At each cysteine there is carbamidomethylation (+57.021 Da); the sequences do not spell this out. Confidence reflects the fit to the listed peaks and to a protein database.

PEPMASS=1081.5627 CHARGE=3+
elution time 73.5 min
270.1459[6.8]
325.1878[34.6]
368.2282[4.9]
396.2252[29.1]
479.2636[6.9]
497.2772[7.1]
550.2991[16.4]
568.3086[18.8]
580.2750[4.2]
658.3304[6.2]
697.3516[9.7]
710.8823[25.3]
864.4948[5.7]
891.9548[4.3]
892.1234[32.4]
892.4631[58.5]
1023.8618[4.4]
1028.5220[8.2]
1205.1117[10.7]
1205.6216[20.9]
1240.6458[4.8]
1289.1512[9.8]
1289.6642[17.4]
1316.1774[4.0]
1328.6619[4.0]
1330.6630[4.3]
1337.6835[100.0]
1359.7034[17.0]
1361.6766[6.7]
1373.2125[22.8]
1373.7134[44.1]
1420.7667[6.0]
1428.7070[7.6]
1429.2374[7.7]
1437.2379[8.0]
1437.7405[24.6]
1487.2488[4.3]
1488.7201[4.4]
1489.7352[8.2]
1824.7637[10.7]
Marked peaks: y26 2+ 1337.68 | y17 2+ iso1 892.46 | b27 2+ iso1 1373.71 | int PVQ 325.19 | int APVQ 396.23 | y14-H2O 1437.74 | b27 2+ 1373.21 | y23 2+ iso1 1205.62 | b6 568.31 | y25 2+ iso1 1289.66 | b6-H2O 550.30 | y23 2+ 1205.11 | y25 2+ 1289.15 | b30-H2O 2+ 1489.74 | y28 2+ 1437.24 | y28-NH3 2+ 1428.71 | b5 497.28 | b5-H2O 479.26 | b3 270.15 | y24 2+ 1240.65 | y17 2+ 891.95 | y26-H2O 2+ 1328.66
Matches:
1) TAPVQAPPAPVTVTETPEPAMPSGVYRPPGAR selected as M+1 (0.40)
2) anything else (0.60)

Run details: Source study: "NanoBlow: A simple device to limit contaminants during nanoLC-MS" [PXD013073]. In terms of species, the sample is from Mus musculus. Sample details: material: brain tryptic digest; dose: 100 ng peptide injected. Digestion of the proteins employed trypsin. Measured on Q Exactive (HCD).